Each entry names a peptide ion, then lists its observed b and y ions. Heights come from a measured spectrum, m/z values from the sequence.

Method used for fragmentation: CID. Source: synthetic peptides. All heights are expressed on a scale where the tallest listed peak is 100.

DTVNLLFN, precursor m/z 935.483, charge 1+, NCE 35
280.129 1 y2
393.213 2 y3
430.193 1 b4
506.297 8 y4
543.277 26 b5
620.340 10 y5
656.361 79 b6
719.409 5 y6
803.430 100 b7
820.456 1 y7

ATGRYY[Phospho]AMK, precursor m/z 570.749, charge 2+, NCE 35
278.153 15 y2
349.190 10 y3
386.215 8 b4
396.657 2 b6^2+
432.176 5 b7^2+
456.196 17 y6^2+
484.707 50 y7^2+
497.696 7 b8^2+
535.230 27 y8^2+
549.278 12 b5
592.220 5 y4
755.283 12 y5
792.308 14 b6
863.345 43 b7
968.406 6 y7
994.385 100 b8

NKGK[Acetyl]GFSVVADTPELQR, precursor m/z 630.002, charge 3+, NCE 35
208.634 1 y3^2+
243.145 3 b2
303.178 6 y2
321.682 21 y5^2+
372.206 9 y6^2+
381.201 2 b7^2+
416.262 14 y3
429.719 1 y7^2+
430.735 23 b8^2+
465.238 10 y8^2+
470.272 6 b4
480.269 75 b9^2+
514.772 24 y9^2+
515.788 96 b10^2+
527.294 3 b5
545.304 7 y4
564.306 7 y10^2+
573.301 50 b11^2+
607.822 8 y11^2+
623.825 94 b12^2+
642.357 100 y5
672.351 3 b13^2+
674.362 8 b6
709.867 1 y13^2+
736.873 3 b14^2+
743.405 23 y6
761.394 5 b7
793.415 8 b15^2+
794.920 2 y14^2+
823.431 4 y15^2+
857.444 19 b16^2+
858.432 71 y7
860.462 36 b8
887.478 1 y16^2+
929.469 43 y8
959.531 24 b9
1028.537 7 y9
1030.568 10 b10
1145.595 2 b11
1246.643 4 b12

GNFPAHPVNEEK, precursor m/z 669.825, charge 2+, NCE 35
276.155 9 y2
319.140 9 b3
405.198 1 y3
410.709 2 b8^2+
426.714 14 y7^2+
462.233 2 y8^2+
467.730 3 b9^2+
487.230 2 b5
510.759 98 y9^2+
519.241 9 y4
532.251 1 b10^2+
584.293 63 y10^2+
596.773 5 b11^2+
618.309 3 y5
624.289 51 b6
641.315 3 y11^2+
715.362 100 y6
721.342 2 b7
820.410 10 b8
852.421 22 y7
923.458 11 y8
934.453 5 b9
1020.511 66 y9
1063.496 35 b10
1167.579 3 y10
1192.538 16 b11

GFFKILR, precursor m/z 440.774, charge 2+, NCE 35
175.119 11 y1
205.097 15 b2
265.195 5 y4^2+
288.203 23 y2
338.729 100 y5^2+
352.166 12 b3
353.718 2 b6^2+
401.287 86 y3
412.263 19 y6^2+
480.261 3 b4
529.382 68 y4
593.345 10 b5
676.450 55 y5
706.429 7 b6

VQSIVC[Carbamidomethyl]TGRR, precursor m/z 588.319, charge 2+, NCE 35
175.119 22 y1
228.134 44 b2
315.166 29 b3
325.164 9 y5^2+
331.220 9 y2
374.698 18 y6^2+
388.242 13 y3
428.250 13 b4
431.240 22 y7^2+
474.756 58 y8^2+
489.289 36 y4
501.263 9 b9^2+
527.319 7 b5
538.785 64 y9^2+
649.320 22 y5
687.349 38 b6
748.388 27 y6
788.397 7 b7
845.419 9 b8
861.472 9 y7
948.504 29 y8
1001.520 100 b9

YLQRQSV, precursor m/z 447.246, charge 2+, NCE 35
205.118 7 y2
277.155 34 b2
309.172 3 y5^2+
333.177 3 y3
345.190 2 b5^2+
365.714 5 y6^2+
388.706 39 b6^2+
405.213 10 b3
489.278 22 y4
561.314 6 b4
617.337 100 y5
689.373 13 b5
730.421 6 y6
776.405 8 b6

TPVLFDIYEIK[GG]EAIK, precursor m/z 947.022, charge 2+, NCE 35
298.176 11 b3
331.234 3 y3
411.260 19 b4
460.277 18 y4
554.306 7 y8^2+
558.329 11 b5
610.848 5 y9^2+
668.361 7 y10^2+
673.356 30 b6
702.414 58 y5
717.387 3 b11^2+
741.896 9 y11^2+
781.909 10 b12^2+
786.440 28 b7
798.438 19 y12^2+
815.499 38 y6
817.427 6 b13^2+
847.972 15 y13^2+
873.969 11 b14^2+
896.498 32 y14^2+
1078.546 19 b9
1107.604 100 y8
1191.630 24 b10
1220.688 47 y9
1335.715 66 y10
1433.767 18 b11
1482.784 54 y11
1562.810 8 b12
1595.868 26 y12
1633.847 11 b13
1694.936 6 y13
1746.931 11 b14

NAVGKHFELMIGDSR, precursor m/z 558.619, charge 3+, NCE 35
175.119 2 y1
186.087 7 b2
217.603 2 y4^2+
262.151 47 y2
274.145 3 y5^2+
285.156 15 b3
339.666 3 y6^2+
342.177 2 b4
377.178 6 y3
396.208 2 y7^2+
434.199 48 y4
442.225 16 b8^2+
460.729 3 y8^2+
470.272 3 b5
498.767 23 b9^2+
534.263 3 y9^2+
547.283 68 y5
564.287 18 b10^2+
602.793 6 y10^2+
607.331 10 b6
620.829 29 b11^2+
649.340 7 b12^2+
666.840 2 y11^2+
678.324 24 y6
695.351 31 y12^2+
706.853 100 b13^2+
744.885 85 y13^2+
750.369 3 b14^2+
754.399 3 b7
780.404 5 y14^2+
791.408 15 y7
883.442 3 b8
920.451 4 y8
996.526 2 b9
1127.567 2 b10

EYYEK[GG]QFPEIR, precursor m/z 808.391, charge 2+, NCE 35
288.203 16 y2
293.113 4 b2
417.246 4 y3
514.298 100 y4
516.285 6 y7^2+
580.807 4 y8^2+
585.219 3 b4
661.367 50 y5
662.338 57 y9^2+
743.870 4 y10^2+
789.425 31 y6
827.357 4 b5
955.416 9 b6
1031.563 17 y7
1102.484 29 b7
1160.606 10 y8
1199.537 2 b8
1323.669 3 y9
1328.579 4 b9
1441.663 10 b10

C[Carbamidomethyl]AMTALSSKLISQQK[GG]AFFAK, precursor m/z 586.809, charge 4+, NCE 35
218.150 4 y2
232.075 9 b2
256.647 1 y4^2+
275.825 2 y6^3+
292.166 2 y5^2+
363.116 9 b3
365.218 13 y3
390.208 3 y9^3+
413.235 6 y6^2+
427.903 4 y10^3+
464.163 4 b4
465.598 3 y11^3+
475.725 5 b9^2+
477.264 8 y7^2+
508.296 5 y12^3+
512.287 20 y4
532.267 8 b10^2+
535.200 8 b5
537.307 5 y13^3+
541.293 8 y8^2+
566.318 10 y14^3+
588.809 2 b11^2+
604.012 8 y15^3+
611.650 4 b16^3+
627.691 18 y16^3+
632.325 4 b12^2+
641.351 10 y10^2+
648.284 7 b6
660.673 6 b17^3+
661.374 38 y17^3+
696.355 7 b13^2+
697.893 9 y11^2+
705.054 100 y18^3+
709.696 6 b18^3+
728.733 10 y19^3+
733.375 4 b19^3+
735.316 3 b7
760.384 6 b14^2+
761.941 6 y12^2+
805.457 9 y13^2+
822.348 6 b8
825.462 16 y6
848.973 13 y14^2+
881.453 1 b15^2+
905.515 12 y15^2+
941.033 11 y16^2+
950.443 2 b9
953.520 5 y7
991.557 4 y17^2+
1063.527 4 b10
1168.611 1 y9
1176.612 2 b11

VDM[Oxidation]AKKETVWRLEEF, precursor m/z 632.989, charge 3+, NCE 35
215.103 3 b2
295.129 2 y2
362.138 3 b3
409.707 4 b7^2+
433.175 2 b4
440.222 2 y6^2+
460.231 5 b8^2+
489.756 1 y7^2+
509.766 13 b9^2+
537.255 3 y4
540.280 9 y8^2+
561.270 2 b5
602.805 4 b10^2+
604.801 4 y9^2+
668.848 5 y10^2+
680.856 10 b11^2+
689.365 3 b6
693.357 9 y5
732.896 7 y11^2+
737.398 10 b12^2+
768.414 12 y12^2+
801.919 48 b13^2+
818.408 4 b7
841.932 19 y13^2+
866.440 100 b14^2+
879.436 46 y6
899.446 14 y14^2+
919.455 3 b8
978.504 8 y7
1018.524 2 b9
1079.552 4 y8
1208.595 1 y9

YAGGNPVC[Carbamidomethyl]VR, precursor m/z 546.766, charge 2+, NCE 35
175.119 8 y1
235.108 18 b2
274.187 5 y2
292.129 3 b3
315.673 8 y5^2+
349.151 5 b4
372.695 7 y6^2+
401.205 4 y7^2+
429.716 9 y8^2+
434.218 20 y3
463.194 30 b5
465.235 19 y9^2+
533.286 9 y4
560.246 2 b6
630.339 100 y5
659.315 6 b7
744.382 14 y6
801.404 6 y7
819.345 2 b8
858.425 55 y8
918.414 4 b9
929.462 4 y9

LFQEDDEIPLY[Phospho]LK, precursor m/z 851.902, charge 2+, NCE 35
260.197 1 y2
389.218 2 b3
503.227 6 y3
518.261 2 b4
593.276 1 y9^2+
616.311 3 y4
633.288 6 b5
657.797 4 y10^2+
713.363 100 y5
721.826 11 y11^2+
748.315 8 b6
795.360 10 y12^2+
826.447 25 y6
877.357 8 b7
955.490 4 y7
990.441 37 b8
1070.517 8 y8
1087.494 3 b9
1185.544 9 y9
1200.578 4 b10
1314.587 6 y10
1442.645 1 y11
1443.608 7 b11
1556.692 2 b12